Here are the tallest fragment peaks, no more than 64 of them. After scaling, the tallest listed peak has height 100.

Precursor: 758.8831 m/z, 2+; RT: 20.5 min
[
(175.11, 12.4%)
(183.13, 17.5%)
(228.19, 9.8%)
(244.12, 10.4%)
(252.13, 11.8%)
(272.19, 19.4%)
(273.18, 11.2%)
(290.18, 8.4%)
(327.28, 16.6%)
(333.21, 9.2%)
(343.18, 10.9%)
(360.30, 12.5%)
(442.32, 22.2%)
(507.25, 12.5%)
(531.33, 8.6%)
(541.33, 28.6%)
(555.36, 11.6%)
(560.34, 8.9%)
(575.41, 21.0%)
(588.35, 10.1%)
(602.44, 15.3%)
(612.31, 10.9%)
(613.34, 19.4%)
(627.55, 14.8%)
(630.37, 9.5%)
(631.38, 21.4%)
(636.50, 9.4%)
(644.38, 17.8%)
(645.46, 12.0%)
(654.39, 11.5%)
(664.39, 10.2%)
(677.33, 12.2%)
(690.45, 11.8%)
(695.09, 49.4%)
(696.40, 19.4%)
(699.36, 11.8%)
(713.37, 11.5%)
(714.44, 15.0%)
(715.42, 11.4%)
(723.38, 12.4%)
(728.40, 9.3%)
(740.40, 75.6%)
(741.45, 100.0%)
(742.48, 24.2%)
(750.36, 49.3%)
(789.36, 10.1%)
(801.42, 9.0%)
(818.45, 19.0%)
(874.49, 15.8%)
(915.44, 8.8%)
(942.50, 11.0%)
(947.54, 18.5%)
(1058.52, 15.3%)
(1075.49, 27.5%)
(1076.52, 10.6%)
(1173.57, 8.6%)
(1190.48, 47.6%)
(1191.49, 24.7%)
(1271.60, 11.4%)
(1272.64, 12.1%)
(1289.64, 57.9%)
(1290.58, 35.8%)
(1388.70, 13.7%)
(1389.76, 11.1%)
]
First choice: KVVDQEQDNQSVK (firm)
Modifications: none
Theoretical neutral mass: 1515.7529 Da
Precursor mass error: -0.8 ppm
Explained intensity: 41%
Bonds covered: 10 of 12
Observed mass: 1515.752 Da
Order not shown by the fragments: N9-Q10, V12-K13
Peaks accounted for:
[
(175.11, 12.4%) unassigned
(183.13, 17.5%) unassigned
(228.19, 9.8%) b2
(244.12, 10.4%) unassigned
(252.13, 11.8%) unassigned
(272.19, 19.4%) unassigned
(273.18, 11.2%) unassigned
(290.18, 8.4%) unassigned
(327.28, 16.6%) b3
(333.21, 9.2%) y3
(343.18, 10.9%) unassigned
(360.30, 12.5%) unassigned
(442.32, 22.2%) b4
(507.25, 12.5%) unassigned
(531.33, 8.6%) unassigned
(541.33, 28.6%) unassigned
(555.36, 11.6%) unassigned
(560.34, 8.9%) unassigned
(575.41, 21.0%) y5
(588.35, 10.1%) unassigned
(602.44, 15.3%) unassigned
(612.31, 10.9%) unassigned
(613.34, 19.4%) unassigned
(627.55, 14.8%) unassigned
(630.37, 9.5%) unassigned
(631.38, 21.4%) unassigned
(636.50, 9.4%) b11++ or y11-H2O++
(644.38, 17.8%) unassigned
(645.46, 12.0%) unassigned
(654.39, 11.5%) unassigned
(664.39, 10.2%) unassigned
(677.33, 12.2%) unassigned
(690.45, 11.8%) y6
(695.09, 49.4%) y12++
(696.40, 19.4%) unassigned
(699.36, 11.8%) b6
(713.37, 11.5%) unassigned
(714.44, 15.0%) unassigned
(715.42, 11.4%) unassigned
(723.38, 12.4%) unassigned
(728.40, 9.3%) unassigned
(740.40, 75.6%) unassigned
(741.45, 100.0%) unassigned
(742.48, 24.2%) unassigned
(750.36, 49.3%) unassigned
(789.36, 10.1%) unassigned
(801.42, 9.0%) y7-NH3
(818.45, 19.0%) y7
(874.49, 15.8%) unassigned
(915.44, 8.8%) unassigned
(942.50, 11.0%) b8
(947.54, 18.5%) y8
(1058.52, 15.3%) y9-NH3
(1075.49, 27.5%) y9
(1076.52, 10.6%) y9 isotope
(1173.57, 8.6%) y10-NH3
(1190.48, 47.6%) y10
(1191.49, 24.7%) y10 isotope
(1271.60, 11.4%) b11
(1272.64, 12.1%) y11-NH3
(1289.64, 57.9%) y11
(1290.58, 35.8%) y11 isotope
(1388.70, 13.7%) y12
(1389.76, 11.1%) y12 isotope
]

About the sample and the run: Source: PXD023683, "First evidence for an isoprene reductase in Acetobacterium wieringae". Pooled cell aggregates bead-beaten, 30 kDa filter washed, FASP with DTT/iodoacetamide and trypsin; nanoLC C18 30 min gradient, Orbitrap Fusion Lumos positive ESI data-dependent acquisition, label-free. Experimental condition: organism: enrichment culture (Acetobacterium wieringae and Comamonas sp.); material: cells; medium: H2/bicarbonate minimal medium; treatment: no isoprene; time: 10 days. Digestion enzyme: trypsin. How were the spectra acquired? On Orbitrap Fusion Lumos, using HCD. Expect fragment mass errors of up to 0.5 m/z.